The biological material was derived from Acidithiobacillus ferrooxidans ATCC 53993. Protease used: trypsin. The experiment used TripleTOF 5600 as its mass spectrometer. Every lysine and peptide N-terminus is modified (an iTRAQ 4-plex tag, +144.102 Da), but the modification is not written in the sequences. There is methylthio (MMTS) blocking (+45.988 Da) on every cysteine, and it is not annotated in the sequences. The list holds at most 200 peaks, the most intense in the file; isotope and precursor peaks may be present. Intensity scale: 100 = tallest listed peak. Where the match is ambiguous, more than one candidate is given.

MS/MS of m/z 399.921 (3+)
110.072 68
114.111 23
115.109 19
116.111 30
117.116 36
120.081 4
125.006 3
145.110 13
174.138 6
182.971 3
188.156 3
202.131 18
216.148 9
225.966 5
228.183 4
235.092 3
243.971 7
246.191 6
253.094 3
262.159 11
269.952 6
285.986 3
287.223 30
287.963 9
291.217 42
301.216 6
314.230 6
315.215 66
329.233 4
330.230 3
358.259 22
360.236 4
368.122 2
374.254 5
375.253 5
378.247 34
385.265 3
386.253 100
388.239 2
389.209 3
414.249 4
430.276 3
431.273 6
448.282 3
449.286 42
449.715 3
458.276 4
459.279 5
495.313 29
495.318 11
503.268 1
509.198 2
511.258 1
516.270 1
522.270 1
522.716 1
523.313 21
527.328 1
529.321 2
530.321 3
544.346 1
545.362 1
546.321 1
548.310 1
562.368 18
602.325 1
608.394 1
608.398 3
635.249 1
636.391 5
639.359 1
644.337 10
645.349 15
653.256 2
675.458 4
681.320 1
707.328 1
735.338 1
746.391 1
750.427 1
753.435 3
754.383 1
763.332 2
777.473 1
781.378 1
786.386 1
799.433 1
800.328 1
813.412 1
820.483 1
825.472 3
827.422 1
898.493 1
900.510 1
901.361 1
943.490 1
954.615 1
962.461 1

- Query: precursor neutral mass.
  1196.741 Da, found by subtracting 1.00728 from the m/z and multiplying the difference by 3.

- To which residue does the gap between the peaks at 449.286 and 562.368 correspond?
  Peak-to-peak difference 113.082; matches leucine or isoleucine (L/I), residue mass 113.084.

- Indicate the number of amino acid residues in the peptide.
  Number of residues: 9.

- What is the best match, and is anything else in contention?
  GLAHLLASK
Match confidence: 99%
Other contenders: none close

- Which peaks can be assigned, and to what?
  291.217: y1
378.247: y2
449.286: y3
562.368: y4
675.458: y5
202.131: b1
315.215: b2
386.253: b3
523.313: b4
262.159: b4²⁺
636.391: b5
360.236: y2-H2O
431.273: y3-H2O
174.138: a1
287.223: a2
358.259: a3
495.318: a4
608.398: a5
110.072: immonium H
145.110: tag ion
114.111: reporter ion
115.109: reporter ion
116.111: reporter ion
117.116: reporter ion

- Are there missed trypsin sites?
  Count: 0.

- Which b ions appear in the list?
  b1, b2, b3, b4 and b5.